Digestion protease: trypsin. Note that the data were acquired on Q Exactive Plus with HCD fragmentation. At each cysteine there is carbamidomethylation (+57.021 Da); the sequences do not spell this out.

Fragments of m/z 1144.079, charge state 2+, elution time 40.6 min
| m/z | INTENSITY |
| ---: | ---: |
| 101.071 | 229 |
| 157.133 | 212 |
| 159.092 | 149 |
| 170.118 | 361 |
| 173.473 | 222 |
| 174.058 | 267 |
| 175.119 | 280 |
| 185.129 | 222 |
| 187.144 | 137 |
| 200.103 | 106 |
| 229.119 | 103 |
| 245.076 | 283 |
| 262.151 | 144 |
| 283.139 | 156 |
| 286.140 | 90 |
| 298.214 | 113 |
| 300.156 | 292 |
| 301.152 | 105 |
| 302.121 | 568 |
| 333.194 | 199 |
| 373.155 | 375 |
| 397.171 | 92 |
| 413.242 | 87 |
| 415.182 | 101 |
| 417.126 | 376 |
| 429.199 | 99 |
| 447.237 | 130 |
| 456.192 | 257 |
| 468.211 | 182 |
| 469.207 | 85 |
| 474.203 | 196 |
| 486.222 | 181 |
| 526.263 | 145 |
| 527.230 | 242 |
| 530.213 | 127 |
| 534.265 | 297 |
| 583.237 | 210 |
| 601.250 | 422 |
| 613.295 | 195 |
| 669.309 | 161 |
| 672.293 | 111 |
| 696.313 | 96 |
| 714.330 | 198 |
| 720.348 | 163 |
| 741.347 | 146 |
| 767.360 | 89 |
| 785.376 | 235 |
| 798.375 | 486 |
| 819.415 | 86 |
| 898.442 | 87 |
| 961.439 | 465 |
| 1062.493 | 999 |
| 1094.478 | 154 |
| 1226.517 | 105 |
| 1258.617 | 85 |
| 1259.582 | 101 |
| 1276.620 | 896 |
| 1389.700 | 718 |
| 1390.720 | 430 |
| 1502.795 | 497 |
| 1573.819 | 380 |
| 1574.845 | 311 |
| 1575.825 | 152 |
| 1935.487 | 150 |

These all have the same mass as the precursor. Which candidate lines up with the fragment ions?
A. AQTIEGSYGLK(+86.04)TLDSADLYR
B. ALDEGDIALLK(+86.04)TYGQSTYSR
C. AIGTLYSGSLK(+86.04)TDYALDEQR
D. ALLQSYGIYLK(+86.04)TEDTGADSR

The answer is B. The b and y ions that match come to 3 for A, 20 for B, 2 for C and 4 for D.

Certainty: good
Peak annotations: y1 = 175.119 | y2 = 262.151 | y4 = 526.263 | y5 = 613.295 | y6 = 741.347 | y7 = 798.375 | y8 = 961.439 | y9 = 1062.493 | y10 = 1276.620 | y11 = 1389.700 | y12 = 1502.795 | y13 = 1573.819 | b2 = 185.129 | b3 = 300.156 | b4 = 429.199 | b5 = 486.222 | b6 = 601.250 | b7 = 714.330 | b8 = 785.376 | b9 = 898.442 | y10-H2O = 1258.617 | y10-NH3 = 1259.582 | b5-H2O = 468.211 | b6-H2O = 583.237 | b7-H2O = 696.313 | b8-H2O = 767.360 | a2 = 157.133 | LD internal = 229.119 | DE internal = 245.076 | GDI internal = 286.140 | IAL internal = 298.214 | DIAL internal = 413.242 | LDEG internal = 415.182 | DEGD internal = 417.126 | immonium Q = 101.071